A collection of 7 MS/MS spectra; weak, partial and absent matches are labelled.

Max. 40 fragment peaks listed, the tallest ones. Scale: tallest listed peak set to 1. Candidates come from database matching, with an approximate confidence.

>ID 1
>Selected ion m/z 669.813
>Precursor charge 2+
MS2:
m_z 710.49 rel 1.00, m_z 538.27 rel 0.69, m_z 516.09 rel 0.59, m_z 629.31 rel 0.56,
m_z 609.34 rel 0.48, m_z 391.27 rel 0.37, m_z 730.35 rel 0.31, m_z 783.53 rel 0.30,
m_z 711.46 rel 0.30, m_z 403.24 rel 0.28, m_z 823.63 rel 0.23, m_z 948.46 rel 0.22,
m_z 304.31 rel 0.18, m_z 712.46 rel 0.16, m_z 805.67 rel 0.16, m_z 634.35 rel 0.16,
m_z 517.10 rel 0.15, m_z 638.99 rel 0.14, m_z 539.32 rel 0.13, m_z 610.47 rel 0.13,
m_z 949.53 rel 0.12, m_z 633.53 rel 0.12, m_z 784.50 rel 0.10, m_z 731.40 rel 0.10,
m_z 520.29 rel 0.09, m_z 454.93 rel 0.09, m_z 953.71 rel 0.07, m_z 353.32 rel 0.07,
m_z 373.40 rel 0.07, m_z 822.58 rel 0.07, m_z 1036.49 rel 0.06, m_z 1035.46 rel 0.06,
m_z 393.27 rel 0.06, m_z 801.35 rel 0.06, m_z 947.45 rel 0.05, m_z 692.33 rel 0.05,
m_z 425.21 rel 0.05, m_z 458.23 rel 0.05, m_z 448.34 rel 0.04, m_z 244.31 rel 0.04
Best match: C(pyrocam)VC(cam)LLTAFSER, probability 75%
Annotated peaks: 304.31 = y2; 391.27 = y3; 403.24 = b3; 516.09 = b4; 517.10 = b4+i; 520.29 = y4-H2O; 538.27 = y4; 539.32 = y4+i; 609.34 = y5; 610.47 = y5+i; 629.31 = b5; 692.33 = y6-H2O; 710.49 = y6; 711.46 = y6+i; 730.35 = b6; 731.40 = b6+i; 801.35 = b7; 823.63 = y7; 948.46 = b8; 949.53 = b8+i; 1035.46 = b9

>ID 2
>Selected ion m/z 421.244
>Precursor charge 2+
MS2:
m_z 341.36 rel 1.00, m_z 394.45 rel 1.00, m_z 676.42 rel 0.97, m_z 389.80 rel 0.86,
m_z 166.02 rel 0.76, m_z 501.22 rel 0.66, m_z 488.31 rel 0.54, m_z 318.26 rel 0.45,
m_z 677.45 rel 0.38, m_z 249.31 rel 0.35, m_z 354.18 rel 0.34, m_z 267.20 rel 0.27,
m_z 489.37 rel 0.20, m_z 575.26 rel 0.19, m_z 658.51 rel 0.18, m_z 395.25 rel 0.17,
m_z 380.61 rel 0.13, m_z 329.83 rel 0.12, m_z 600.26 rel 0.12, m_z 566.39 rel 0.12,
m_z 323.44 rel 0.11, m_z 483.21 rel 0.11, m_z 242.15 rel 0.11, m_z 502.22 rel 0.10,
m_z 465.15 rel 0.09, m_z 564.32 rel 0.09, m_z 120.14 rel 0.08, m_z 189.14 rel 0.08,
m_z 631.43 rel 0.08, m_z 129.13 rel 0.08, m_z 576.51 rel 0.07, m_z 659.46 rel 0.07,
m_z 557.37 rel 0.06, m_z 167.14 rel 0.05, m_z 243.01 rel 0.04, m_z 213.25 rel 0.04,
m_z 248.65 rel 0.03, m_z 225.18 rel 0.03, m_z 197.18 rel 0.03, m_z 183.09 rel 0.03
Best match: KLVFSTF, probability 99%
Annotated peaks: 120.14 = immonium F; 166.02 = y1; 225.18 = b2-NH3; 242.15 = b2; 267.20 = y2; 341.36 = b3; 354.18 = y3; 483.21 = y4-H2O; 488.31 = b4; 489.37 = b4+i; 501.22 = y4; 502.22 = y4+i; 557.37 = b5-H2O; 575.26 = b5; 600.26 = y5; 676.42 = b6; 677.45 = b6+i

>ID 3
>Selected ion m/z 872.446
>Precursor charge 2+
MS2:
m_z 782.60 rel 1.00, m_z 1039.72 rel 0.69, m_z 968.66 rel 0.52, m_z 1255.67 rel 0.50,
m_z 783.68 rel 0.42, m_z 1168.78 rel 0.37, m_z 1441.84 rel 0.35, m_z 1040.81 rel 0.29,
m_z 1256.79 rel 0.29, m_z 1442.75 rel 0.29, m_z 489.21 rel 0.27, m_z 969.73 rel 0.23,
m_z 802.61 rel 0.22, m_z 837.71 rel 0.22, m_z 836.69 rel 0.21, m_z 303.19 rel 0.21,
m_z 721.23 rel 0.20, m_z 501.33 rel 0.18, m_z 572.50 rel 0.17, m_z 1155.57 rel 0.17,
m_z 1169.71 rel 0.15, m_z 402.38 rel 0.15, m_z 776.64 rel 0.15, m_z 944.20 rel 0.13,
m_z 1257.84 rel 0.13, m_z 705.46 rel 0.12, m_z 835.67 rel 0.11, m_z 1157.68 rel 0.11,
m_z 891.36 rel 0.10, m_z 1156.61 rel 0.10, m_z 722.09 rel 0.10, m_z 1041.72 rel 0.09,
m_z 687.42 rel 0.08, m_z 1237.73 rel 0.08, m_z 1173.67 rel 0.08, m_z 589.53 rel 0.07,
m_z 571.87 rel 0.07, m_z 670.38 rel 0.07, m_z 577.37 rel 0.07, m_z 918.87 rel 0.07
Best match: C(pam)QWSEADAPLAVVKR, probability 75%
Annotated peaks: 303.19 = b2 or y2; 402.38 = y3; 489.21 = b3; 501.33 = y4; 572.50 = y5; 687.42 = b5-H2O; 705.46 = b5; 776.64 = y14-H2O^2 or b14-H2O^2; 782.60 = y7; 783.68 = y7+i; 835.67 = y8-H2O; 836.69 = y8-NH3; 891.36 = b7; 968.66 = y9; 969.73 = y9+i; 1039.72 = y10; 1040.81 = y10+i; 1155.57 = b10-NH3; 1156.61 = b10-NH3+i; 1168.78 = y11; 1169.71 = y11+i; 1237.73 = y12-H2O; 1255.67 = y12; 1256.79 = y12+i; 1441.84 = y13; 1442.75 = y13+i

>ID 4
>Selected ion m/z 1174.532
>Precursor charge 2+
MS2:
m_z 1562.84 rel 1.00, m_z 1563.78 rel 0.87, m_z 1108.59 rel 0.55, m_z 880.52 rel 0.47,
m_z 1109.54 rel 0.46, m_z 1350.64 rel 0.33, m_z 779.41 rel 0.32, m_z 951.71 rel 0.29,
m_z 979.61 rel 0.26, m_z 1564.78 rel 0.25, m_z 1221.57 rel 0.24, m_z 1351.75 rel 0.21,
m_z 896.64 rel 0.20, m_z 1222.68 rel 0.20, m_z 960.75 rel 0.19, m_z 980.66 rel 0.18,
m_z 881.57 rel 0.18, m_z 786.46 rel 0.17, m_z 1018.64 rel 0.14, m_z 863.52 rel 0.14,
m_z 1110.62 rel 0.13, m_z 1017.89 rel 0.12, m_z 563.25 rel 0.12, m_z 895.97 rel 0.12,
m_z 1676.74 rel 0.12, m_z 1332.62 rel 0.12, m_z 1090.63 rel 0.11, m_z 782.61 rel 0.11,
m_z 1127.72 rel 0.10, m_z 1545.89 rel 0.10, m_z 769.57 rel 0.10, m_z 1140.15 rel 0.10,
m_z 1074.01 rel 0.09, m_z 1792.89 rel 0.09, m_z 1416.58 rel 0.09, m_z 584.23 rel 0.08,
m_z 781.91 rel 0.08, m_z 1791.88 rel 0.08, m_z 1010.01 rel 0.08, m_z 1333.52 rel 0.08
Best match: AIEDEGGNPDEIEVTSEC(pam)NKK, probability 65%
Annotated peaks: 563.25 = y4; 779.41 = y6; 781.91 = y13^2; 786.46 = b8; 863.52 = y7-NH3; 880.52 = y7; 881.57 = y7+i; 895.97 = y16^2; 951.71 = y17-H2O^2; 960.75 = y17^2; 979.61 = y8; 980.66 = y8+i; 1017.89 = y18^2; 1090.63 = y9-H2O; 1108.59 = y9; 1109.54 = y9+i; 1127.72 = b11; 1221.57 = y10; 1222.68 = y10+i; 1332.62 = y11-H2O; 1333.52 = y11-H2O+i; 1350.64 = y11; 1351.75 = y11+i; 1545.89 = y13-NH3; 1562.84 = y13; 1563.78 = y13+i; 1676.74 = y14

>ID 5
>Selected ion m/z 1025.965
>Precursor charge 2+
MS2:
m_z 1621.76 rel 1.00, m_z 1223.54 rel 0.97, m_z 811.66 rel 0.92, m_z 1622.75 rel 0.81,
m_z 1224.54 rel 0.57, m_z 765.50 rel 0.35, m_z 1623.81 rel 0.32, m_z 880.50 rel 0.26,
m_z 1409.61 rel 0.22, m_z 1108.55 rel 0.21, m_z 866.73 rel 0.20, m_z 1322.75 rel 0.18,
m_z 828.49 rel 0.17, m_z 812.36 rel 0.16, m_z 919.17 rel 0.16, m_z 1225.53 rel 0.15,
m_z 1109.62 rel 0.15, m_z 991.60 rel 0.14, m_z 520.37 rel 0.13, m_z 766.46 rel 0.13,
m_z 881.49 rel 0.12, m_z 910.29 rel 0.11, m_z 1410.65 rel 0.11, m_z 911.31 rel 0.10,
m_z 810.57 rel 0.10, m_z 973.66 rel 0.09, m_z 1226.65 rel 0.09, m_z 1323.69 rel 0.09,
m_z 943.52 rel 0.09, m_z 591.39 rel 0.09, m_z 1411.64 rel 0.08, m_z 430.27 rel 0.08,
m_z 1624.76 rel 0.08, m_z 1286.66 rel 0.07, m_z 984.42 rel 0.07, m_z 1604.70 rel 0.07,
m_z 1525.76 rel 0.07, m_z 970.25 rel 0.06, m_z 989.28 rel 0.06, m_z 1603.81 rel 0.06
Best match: ITSQPDSVDVEDC(pam)ASSAQK, probability 90%
Annotated peaks: 430.27 = b4; 520.37 = y5; 591.39 = y6; 765.50 = y7; 766.46 = y7+i; 810.57 = b8-H2O; 811.66 = y15^2; 828.49 = b8; 880.50 = y8; 881.49 = y8+i; 919.17 = y17^2; 943.52 = b9; 1108.55 = y10; 1109.62 = y10+i; 1223.54 = y11; 1224.54 = y11+i; 1286.66 = b12; 1322.75 = y12; 1323.69 = y12+i; 1409.61 = y13; 1410.65 = y13+i; 1603.81 = y15-H2O; 1604.70 = y15-NH3; 1621.76 = y15; 1622.75 = y15+i

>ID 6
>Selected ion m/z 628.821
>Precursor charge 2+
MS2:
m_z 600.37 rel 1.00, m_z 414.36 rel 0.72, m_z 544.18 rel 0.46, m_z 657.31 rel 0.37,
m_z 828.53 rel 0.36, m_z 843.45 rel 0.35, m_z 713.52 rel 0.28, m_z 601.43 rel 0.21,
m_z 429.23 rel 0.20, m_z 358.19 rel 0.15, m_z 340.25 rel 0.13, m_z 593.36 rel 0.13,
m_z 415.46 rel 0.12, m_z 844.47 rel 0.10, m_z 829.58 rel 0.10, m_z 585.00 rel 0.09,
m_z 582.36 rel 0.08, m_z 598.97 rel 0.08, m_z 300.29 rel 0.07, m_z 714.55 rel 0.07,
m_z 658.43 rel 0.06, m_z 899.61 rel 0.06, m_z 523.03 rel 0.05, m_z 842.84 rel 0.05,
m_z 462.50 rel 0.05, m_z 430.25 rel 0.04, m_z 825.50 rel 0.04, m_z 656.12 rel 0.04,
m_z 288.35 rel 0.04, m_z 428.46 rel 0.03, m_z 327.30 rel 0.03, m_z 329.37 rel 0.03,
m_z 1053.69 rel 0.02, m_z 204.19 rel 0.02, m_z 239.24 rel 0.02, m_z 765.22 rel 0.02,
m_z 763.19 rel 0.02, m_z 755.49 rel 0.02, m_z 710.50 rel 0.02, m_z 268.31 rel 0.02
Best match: C(pyrocam)TLADIWPLGK, probability 70%
Annotated peaks: 204.19 = y2; 300.29 = y3-NH3; 340.25 = b3-H2O; 358.19 = b3; 414.36 = y4; 415.46 = y4+i; 429.23 = b4; 430.25 = b4+i; 544.18 = b5; 582.36 = y5-H2O; 600.37 = y5; 601.43 = y5+i; 657.31 = b6; 658.43 = b6+i; 713.52 = y6; 714.55 = y6+i; 825.50 = b7-H2O; 828.53 = y7; 829.58 = y7+i; 843.45 = b7; 844.47 = b7+i; 899.61 = y8; 1053.69 = b9

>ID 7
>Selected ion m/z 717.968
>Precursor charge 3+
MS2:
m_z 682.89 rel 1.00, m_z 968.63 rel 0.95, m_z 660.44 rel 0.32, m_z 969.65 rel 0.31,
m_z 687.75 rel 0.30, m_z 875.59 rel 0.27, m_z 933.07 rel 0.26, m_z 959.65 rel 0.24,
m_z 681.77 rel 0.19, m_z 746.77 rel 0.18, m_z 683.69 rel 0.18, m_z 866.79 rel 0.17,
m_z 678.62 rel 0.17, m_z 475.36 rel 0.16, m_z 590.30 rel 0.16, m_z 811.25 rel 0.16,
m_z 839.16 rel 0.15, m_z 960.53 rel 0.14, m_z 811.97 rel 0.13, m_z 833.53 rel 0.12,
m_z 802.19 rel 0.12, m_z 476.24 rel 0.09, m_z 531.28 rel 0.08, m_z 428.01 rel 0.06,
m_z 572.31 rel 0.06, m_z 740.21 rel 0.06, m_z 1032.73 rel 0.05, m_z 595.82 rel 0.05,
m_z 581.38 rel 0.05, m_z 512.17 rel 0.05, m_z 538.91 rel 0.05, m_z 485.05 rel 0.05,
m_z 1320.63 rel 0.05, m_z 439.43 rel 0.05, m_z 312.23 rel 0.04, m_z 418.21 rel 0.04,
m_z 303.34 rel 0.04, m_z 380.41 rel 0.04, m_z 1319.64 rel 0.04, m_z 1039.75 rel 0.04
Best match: SKADEEGDENQDDKDYHR via the M+1 peak, probability 98%
Annotated peaks: 312.23 = y2; 475.36 = y3; 531.28 = b5; 572.31 = y4-H2O; 590.30 = y4; 595.82 = y9^2; 660.44 = b6 or y10^2; 682.89 = y17-H2O^3; 746.77 = y12^2; 802.19 = y13-H2O^2; 811.25 = y13^2; 833.53 = y6; 839.16 = b15^2; 866.79 = y14-H2O^2 or y14-NH3^2; 875.59 = y14^2; 933.07 = y15^2; 959.65 = y16-H2O^2; 968.63 = y16^2; 1032.73 = y17^2; 1319.64 = y10

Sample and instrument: The biological source of the sample is Mus musculus. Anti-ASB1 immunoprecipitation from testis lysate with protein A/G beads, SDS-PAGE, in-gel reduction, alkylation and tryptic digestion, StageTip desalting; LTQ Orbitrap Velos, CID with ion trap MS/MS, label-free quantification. The protease used was trypsin. Tandem mass spectra were obtained on LTQ Orbitrap Velos. Fragment m/z values are accurate only to about 0.5.